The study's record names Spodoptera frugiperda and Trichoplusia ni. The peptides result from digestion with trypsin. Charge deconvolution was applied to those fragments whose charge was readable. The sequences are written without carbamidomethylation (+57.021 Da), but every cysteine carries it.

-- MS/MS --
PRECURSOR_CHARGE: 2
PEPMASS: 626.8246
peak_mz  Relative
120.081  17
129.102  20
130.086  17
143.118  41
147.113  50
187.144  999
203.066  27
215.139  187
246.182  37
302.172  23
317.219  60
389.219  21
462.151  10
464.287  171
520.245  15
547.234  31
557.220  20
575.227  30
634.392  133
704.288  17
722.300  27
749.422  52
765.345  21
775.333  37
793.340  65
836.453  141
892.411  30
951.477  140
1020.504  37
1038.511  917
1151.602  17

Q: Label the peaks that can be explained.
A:
147.113 → y1
246.182 → y2
317.219 → y3
464.287 → y4
634.392 → y6
749.422 → y7
836.453 → y8
951.477 → y9
1038.511 → y10
1151.602 → y11
215.139 → b2
302.172 → b3
129.102 → y1-H2O
130.086 → y1-NH3
1020.504 → y10-H2O
187.144 → a2
203.066 → int(SD)
389.219 → int(GIFA)
120.081 → F immonium

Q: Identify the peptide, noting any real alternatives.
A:
1. TLSDSN(deam)GIFAVK (confidence 99%)

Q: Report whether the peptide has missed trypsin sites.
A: Missed cleavages: none.

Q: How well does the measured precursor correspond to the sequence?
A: Calculated m/z: 626.8246; error: 0.0 ppm.

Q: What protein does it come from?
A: Ribosomal RNA processing protein 1 homolog (LOC113502729, A0A7E5WHI2, Trichoplusia ni), residues 173 to 184.